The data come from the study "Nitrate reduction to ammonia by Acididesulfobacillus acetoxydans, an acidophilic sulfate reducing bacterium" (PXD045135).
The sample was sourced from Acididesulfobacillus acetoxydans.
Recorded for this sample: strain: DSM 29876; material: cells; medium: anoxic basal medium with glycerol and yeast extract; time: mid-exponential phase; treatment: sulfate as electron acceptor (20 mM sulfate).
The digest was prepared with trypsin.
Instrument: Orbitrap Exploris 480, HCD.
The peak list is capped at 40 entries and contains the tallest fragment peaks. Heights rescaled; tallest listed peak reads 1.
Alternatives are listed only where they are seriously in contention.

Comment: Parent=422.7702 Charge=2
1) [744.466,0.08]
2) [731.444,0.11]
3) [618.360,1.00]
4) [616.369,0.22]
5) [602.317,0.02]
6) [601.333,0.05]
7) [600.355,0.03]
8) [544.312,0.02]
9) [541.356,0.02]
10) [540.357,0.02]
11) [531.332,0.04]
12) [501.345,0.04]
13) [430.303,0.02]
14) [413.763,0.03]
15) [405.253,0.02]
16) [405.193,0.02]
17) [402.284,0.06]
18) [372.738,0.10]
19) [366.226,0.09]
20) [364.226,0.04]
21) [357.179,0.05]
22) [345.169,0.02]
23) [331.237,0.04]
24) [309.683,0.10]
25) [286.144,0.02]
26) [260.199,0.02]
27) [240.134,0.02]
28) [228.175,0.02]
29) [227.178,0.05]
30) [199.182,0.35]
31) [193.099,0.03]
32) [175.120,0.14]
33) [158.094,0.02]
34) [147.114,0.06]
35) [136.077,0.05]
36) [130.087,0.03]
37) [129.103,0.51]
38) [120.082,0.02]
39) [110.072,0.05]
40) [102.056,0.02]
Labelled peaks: 175.120 (y1), 402.284 (y3), 531.332 (y4), 618.360 (y5), 309.683 (y5 2+), 731.444 (y6), 366.226 (y6 2+), 227.178 (b2), 158.094 (y1-NH3), 600.355 (y5-H2O), 601.333 (y5-NH3), 199.182 (a2), 413.763 (precursor-H2O 2+), 102.056 (imm(E))
Peptide: LISEKVR
ID confidence: 98%
Next best: none found
Modifications: none; Formula: C37H69N11O11; Calculated monoisotopic mass: 843.5178 Da; Explained intensity: 57%; Bonds covered: 5 of 6; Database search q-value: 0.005; Protein: Diguanylate cyclase (GGDEF) domain protein (DEACI_1393, A0A8S0Y2P7); Location: 289-295; Species: Acididesulfobacillus acetoxydans; Residues the ladder does not order: K5-V6